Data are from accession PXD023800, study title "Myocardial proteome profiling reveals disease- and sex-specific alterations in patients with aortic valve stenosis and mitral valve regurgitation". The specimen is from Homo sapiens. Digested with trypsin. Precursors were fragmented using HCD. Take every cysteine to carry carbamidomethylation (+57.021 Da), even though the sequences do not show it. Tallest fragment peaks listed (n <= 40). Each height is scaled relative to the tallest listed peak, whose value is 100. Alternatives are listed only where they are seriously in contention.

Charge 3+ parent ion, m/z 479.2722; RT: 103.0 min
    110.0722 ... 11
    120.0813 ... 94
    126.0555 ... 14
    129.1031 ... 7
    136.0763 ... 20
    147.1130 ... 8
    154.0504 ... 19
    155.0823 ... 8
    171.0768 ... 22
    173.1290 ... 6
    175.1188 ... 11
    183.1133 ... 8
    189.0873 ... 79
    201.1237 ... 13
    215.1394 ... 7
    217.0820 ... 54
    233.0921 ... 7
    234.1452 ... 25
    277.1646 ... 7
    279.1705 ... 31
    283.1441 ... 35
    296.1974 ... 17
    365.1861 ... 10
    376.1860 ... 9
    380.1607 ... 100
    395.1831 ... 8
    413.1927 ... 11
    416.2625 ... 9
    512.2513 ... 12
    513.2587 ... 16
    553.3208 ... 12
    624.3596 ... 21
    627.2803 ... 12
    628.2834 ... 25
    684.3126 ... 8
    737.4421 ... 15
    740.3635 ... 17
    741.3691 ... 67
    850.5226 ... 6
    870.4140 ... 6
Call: PGTSTAALLAHLQR [probable]
Modified residues: none | Elemental formula: C62H106N20O19 | Theoretical neutral mass: 1434.7943 Da | Share of listed intensity explained: 11% | Bonds covered: 7 of 13 | Protein match: Obscurin (OBSCN, Q5VST9) | Protein positions: 212-225 | Stretches of unproven order: P1-G2, T3-A7, L12-Q13
Ions assigned:
624.36 → y5
737.44 → y6
553.32 → y4
110.07 → imm H
175.12 → y1
416.26 → y3
155.08 → b2
277.16 → y4++
850.52 → y7